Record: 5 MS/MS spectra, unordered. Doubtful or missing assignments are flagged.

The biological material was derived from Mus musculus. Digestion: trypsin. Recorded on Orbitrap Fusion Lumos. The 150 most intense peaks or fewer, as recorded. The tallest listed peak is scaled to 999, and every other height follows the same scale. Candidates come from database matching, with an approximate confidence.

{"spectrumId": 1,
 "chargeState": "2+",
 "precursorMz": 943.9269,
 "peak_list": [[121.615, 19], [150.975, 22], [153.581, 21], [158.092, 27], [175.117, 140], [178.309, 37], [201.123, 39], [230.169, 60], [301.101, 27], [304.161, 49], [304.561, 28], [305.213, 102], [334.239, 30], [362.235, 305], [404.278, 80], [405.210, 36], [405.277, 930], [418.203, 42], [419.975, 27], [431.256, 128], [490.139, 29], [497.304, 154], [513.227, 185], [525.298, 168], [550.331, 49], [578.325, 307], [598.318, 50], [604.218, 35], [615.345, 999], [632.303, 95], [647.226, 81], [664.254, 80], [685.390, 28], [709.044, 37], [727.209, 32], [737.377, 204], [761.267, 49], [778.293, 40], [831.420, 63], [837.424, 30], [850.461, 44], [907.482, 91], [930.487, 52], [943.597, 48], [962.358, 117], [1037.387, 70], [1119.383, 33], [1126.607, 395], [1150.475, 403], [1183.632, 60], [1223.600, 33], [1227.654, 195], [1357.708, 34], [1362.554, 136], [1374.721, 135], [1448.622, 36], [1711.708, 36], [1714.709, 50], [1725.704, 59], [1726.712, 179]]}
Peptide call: [+304.2071]-GYPDIGW[+15.9949]NPC[+45.9877]GGER, probability 0.40 / anything else, probability 0.60
Peak labels: 1150.475 y_10; 362.235 b_1; 737.377 b_4; 525.298 b_2; 497.304 a_2; 175.117 y_1; 1362.554 y_12; 962.358 y_8-H2O; 305.213 cleaved tag; 907.482 b_6; 647.226 y_6-NH3; 664.254 y_6; 1037.387 y_9; 761.267 y_7-NH3; 304.161 y_2; 850.461 b_5; 418.203 y_4; 778.293 y_7; 1223.600 b_8; 334.239 a_1; 490.139 int. PC[+45.9877]GGE; 158.092 y_1-NH3

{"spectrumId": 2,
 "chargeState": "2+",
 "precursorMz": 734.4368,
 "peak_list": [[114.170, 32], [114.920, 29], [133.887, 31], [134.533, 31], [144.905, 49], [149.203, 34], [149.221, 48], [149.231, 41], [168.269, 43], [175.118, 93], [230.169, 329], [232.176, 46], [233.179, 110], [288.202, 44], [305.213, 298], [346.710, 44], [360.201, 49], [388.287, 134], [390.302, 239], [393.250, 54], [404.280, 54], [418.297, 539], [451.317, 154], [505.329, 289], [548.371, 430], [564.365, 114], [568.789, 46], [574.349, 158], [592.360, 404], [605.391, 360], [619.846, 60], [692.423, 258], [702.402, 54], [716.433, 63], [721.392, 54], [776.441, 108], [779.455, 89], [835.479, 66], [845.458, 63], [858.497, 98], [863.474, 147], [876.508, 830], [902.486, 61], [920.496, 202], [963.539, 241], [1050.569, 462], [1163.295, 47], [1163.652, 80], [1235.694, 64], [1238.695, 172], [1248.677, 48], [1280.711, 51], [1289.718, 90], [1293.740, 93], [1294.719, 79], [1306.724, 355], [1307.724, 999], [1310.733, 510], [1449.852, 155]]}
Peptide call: [+304.2071]-VTSPSP[+15.9949]QK[+304.2071], probability 0.75 / anything else, probability 0.25
Peak labels: 876.508 y_5; 592.360 b_3; 305.213 cleaved tag; 505.329 b_2; 692.423 y_3; 963.539 y_6; 574.349 b_3-H2O; 451.317 y_1; 564.365 a_3; 776.441 b_5; 858.497 y_5-H2O; 779.455 y_4; 404.280 b_1

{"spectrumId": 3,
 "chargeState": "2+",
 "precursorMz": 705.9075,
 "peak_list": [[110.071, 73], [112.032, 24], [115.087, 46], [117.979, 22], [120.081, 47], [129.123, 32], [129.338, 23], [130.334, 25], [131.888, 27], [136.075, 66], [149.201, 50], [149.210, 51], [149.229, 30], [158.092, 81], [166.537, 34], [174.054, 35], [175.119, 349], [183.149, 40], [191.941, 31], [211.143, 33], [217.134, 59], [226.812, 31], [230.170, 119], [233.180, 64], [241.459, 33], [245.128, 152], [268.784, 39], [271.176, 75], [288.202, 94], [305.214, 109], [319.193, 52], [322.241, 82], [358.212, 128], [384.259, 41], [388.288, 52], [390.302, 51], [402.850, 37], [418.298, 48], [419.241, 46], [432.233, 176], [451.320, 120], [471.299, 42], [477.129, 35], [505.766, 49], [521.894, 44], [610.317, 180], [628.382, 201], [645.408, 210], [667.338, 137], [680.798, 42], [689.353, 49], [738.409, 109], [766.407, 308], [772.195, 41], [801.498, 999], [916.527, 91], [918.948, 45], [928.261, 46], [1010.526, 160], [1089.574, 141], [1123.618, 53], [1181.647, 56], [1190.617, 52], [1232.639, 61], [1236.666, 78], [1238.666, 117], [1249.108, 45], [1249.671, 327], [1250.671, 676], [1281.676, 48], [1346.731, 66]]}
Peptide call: [+304.2071]-W[+3.9949]DGVPFILR, probability 0.90
Cleavages seen: 7 of 8 | Residues whose order the peaks leave open: P5-F6
Peak labels: 801.498 y_7; 175.119 y_1; 766.407 b_4; 645.408 y_5; 628.382 y_5-NH3; 610.317 b_2; 1010.526 b_6; 245.128 int. PF; 667.338 b_3; 358.212 int. PFI; 305.214 cleaved tag; 738.409 a_4; 288.202 y_2; 916.527 y_8; 158.092 y_1-NH3; 271.176 y_2-NH3; 217.134 int. PF-CO; 1123.618 b_7; 120.081 immonium F; 471.299 int. PFIL; 384.259 y_3-NH3

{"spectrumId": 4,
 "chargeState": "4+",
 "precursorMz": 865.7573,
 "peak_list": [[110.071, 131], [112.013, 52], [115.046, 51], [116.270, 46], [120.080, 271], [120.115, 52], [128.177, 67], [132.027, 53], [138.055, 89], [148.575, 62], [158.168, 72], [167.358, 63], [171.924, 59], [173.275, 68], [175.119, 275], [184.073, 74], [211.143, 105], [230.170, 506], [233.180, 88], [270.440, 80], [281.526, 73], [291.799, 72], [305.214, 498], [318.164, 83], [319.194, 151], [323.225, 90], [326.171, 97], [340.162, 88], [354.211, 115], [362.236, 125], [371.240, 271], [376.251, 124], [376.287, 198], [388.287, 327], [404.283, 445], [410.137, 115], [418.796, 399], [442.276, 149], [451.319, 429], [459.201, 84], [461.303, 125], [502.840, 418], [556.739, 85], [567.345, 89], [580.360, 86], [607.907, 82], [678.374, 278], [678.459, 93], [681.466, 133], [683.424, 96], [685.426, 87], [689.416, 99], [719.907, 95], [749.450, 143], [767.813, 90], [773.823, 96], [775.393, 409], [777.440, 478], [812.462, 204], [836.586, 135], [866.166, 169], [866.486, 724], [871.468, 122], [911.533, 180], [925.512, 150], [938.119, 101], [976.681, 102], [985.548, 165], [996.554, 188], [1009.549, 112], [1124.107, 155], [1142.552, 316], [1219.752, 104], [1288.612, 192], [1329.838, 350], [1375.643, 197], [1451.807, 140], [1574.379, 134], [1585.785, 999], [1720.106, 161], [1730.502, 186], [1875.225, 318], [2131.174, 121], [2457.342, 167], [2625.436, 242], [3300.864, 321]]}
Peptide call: [+304.2071]-VK[+304.2071]PAPLDIK[+304.2071]PLSEW[+31.9898]EELQAPVR, probability 0.85 / anything else, probability 0.15
Cleavages seen: 15 of 21 | Residues whose order the peaks leave open: P3-A4, P5-L6, P10-L11, W14-E15, L17-Q18, P20-V21
Peak labels: 1585.785 y_13; 305.214 cleaved tag; 404.283 b_1; 502.840 b_4^2; 418.796 b_2^2; 1329.838 b_7; 1875.225 b_9; 1142.552 y_9-NH3; 175.119 y_1; 371.240 y_3; 812.462 y_7; 376.287 a_1; 1375.643 y_11; 1288.612 y_10; 1730.502 prec^2; 442.276 y_4; 836.586 b_2; 2131.174 y_15; 354.211 y_3-NH3; 1009.549 y_14^2; 938.119 b_9^2; 326.171 int. PLD; 683.424 y_6; 767.813 b_13^3; 607.907 b_6^2

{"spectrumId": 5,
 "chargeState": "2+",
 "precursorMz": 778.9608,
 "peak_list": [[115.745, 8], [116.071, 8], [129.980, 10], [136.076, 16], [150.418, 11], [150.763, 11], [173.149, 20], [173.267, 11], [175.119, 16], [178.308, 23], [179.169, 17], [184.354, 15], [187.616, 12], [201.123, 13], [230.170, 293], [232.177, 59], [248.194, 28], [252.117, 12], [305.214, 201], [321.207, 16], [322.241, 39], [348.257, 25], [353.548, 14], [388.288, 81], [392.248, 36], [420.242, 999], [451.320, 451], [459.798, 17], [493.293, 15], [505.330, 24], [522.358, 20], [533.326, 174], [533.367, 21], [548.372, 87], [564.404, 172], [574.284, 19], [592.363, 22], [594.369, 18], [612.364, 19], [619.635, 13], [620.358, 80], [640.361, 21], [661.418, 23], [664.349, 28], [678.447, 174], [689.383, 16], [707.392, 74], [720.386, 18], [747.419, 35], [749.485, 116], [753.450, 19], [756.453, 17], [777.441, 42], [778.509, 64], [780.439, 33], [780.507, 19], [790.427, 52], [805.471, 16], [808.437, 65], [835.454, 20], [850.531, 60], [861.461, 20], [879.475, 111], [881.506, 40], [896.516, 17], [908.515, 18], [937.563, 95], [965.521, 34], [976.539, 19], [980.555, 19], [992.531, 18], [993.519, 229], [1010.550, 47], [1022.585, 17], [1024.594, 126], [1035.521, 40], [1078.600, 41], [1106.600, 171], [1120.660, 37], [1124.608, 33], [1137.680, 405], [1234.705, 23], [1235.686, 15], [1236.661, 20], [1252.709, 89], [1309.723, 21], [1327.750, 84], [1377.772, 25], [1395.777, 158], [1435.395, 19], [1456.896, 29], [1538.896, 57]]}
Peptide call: [+304.2071]-N[+0.9840]LSSTANLK[+304.2071], probability 0.99
Cleavages seen: 8 of 8 | Residues whose order the peaks leave open: none
Peak labels: 420.242 b_1; 451.320 y_1; 1137.680 y_8; 993.519 b_7; 305.214 cleaved tag; 533.326 b_2; 678.447 y_3; 564.404 y_2; 1106.600 b_8; 1024.594 y_7; 749.485 y_4; 879.475 b_6; 937.563 y_6; 620.358 b_3; 707.392 b_4; 808.437 b_5; 850.531 y_5; 790.427 b_5-H2O; 1078.600 a_8; 1120.660 y_8-NH3; 392.248 a_1; 965.521 a_7; 780.439 a_5; 505.330 a_2; 661.418 y_3-NH3; 592.363 a_3; 861.461 b_6-H2O; 689.383 b_4-H2O; 201.123 int. LS